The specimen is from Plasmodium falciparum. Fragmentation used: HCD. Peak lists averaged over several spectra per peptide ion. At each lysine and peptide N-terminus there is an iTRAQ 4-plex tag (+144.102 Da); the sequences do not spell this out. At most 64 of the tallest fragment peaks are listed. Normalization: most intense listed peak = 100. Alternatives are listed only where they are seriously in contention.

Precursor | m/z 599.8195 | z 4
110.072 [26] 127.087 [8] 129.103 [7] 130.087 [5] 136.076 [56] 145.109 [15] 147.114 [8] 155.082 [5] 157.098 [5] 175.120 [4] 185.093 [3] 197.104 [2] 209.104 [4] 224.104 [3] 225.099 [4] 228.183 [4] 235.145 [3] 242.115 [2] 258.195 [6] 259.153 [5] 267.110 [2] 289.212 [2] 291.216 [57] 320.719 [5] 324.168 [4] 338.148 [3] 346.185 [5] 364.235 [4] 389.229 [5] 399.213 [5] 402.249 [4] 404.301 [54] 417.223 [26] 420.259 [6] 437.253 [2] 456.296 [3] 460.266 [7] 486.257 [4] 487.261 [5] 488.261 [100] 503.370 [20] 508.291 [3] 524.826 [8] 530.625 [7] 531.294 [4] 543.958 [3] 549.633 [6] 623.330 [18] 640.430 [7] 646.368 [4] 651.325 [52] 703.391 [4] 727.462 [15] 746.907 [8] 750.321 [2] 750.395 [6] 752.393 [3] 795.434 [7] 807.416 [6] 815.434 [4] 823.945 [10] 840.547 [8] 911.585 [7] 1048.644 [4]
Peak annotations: 488.261: b4 | 291.216: y1 | 136.076: immonium Y | 404.301: y2 | 651.325: b5 | 110.072: immonium H | 417.223: b3 | 503.370: y3 | 623.330: a5 | 727.462: y5 | 145.109: tag ion | 823.945: y14^2 | 524.826: y8^2 | 127.087: internal-GP-CO | 746.907: y12^2 | 840.547: y6 | 911.585: y7 | 640.430: y4 | 129.103: internal-VG-CO | 795.434: y13^2 | 460.266: a4 | 530.625: y13^3 | 807.416: b7 | 549.633: y14^3 | 750.395: b6 | 389.229: a3 | 320.719: y4^2 | 346.185: b2 | 259.153: b1 | 399.213: b3-H2O | 157.098: internal-VG | 155.082: internal-GP | 703.391: y11^2 | 1048.644: y8 | 209.104: internal-HA | 225.099: internal-SH | 815.434: y14-NH3^2 | 646.368: y10^2 | 364.235: y5^2 | 324.168: internal-SHV | 185.093: internal-PS | 338.148: internal-EHA | 456.296: y7^2 | 224.104: internal-GPS-H2O | 242.115: internal-GPS | 197.104: internal-SH-CO | 267.110: internal-EH | 437.253: internal-ISHV
Candidate sequences: {"NSAAYVGPSNNEHAISHVLK": 0.99}
Molecular formula: C99[13C]6H166N30[15N]2O32
Monoisotopic mass: 2395.2488 Da
Share of listed intensity explained: 91%
Residues whose order the peaks leave open: N11-E12